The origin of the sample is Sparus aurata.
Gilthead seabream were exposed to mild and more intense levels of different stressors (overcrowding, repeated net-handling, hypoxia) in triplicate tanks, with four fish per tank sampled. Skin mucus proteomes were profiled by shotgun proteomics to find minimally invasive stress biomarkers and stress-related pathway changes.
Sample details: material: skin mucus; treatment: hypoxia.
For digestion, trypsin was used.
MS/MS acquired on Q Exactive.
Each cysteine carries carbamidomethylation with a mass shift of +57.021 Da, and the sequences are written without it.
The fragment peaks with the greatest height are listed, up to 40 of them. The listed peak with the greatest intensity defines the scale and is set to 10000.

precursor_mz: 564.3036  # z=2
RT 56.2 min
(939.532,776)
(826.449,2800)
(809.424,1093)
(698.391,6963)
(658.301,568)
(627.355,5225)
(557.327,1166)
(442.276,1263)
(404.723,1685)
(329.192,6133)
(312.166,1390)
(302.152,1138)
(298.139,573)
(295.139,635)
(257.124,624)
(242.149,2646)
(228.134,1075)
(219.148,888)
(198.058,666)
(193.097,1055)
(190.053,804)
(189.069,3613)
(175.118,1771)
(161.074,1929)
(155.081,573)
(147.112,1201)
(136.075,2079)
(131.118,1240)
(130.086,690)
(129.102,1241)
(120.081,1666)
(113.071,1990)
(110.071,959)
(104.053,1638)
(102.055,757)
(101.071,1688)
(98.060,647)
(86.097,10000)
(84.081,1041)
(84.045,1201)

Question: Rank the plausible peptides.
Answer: {"GMLQAGQIPGR": "very strong"}

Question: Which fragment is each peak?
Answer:
y1	175.118
y3	329.192
y4	442.276
y6	627.355
y7	698.391
y8	826.449
y9	939.532
b2	189.069
b3	302.152
y3-NH3	312.166
y8-NH3	809.424
a2	161.074
int PG	155.081
int LQ	242.149
int QAG	257.124
imm(Q-NH3)	84.045
imm(L/I)	86.097
imm(Q)	101.071
imm(M)	104.053

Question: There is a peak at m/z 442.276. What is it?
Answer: m/z 442.276: y4, the last 4 residues (IPGR), charge 1+.

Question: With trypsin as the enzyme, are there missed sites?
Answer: None were missed.